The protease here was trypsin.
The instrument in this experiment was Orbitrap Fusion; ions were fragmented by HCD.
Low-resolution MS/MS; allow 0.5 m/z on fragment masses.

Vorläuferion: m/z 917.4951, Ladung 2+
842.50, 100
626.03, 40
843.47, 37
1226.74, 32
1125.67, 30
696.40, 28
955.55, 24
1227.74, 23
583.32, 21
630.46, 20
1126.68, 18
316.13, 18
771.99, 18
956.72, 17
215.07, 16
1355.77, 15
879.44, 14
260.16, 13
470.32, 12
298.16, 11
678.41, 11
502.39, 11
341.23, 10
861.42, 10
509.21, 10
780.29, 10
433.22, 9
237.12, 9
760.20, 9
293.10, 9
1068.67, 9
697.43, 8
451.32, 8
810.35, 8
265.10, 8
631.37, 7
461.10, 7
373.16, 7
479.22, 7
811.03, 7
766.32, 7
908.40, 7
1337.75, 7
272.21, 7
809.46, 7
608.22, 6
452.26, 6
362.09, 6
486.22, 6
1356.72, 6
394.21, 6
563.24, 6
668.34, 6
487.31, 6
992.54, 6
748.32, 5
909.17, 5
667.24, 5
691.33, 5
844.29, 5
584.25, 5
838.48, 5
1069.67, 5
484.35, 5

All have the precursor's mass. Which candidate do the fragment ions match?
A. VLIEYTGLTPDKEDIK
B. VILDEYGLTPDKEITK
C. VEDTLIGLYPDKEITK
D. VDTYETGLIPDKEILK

Selected: D, VDTYETGLIPDKEILK. b and y ions with a match: 3 for A, 3 for B, 1 for C and 23 for D.

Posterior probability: 99%
Ions assigned: y7 = 842.50, y7 13C = 843.47, y11 = 1226.74, y10 = 1125.67, y8 = 955.55, y11 13C = 1227.74, y5 = 630.46, y10 13C = 1126.68, b3 = 316.13, y8 13C = 956.72, b2 = 215.07, y12 = 1355.77, b8 = 879.44, y2 = 260.16, b3-18 = 298.16, y12(2+) = 678.41, y4 = 502.39, b8-18 = 861.42, y13(2+) = 760.20, y9 = 1068.67, y14(2+) = 810.35, y5 13C = 631.37, b4-18 = 461.10, y3 = 373.16, b4 = 479.22, b7 = 766.32, precursor-18(2+) = 908.40, y12-18 = 1337.75, b5 = 608.22, y12 13C = 1356.72, y10(2+) = 563.24, b9 = 992.54, b7-18 = 748.32, b6-18 = 691.33, y9 13C = 1069.67, y4-18 = 484.35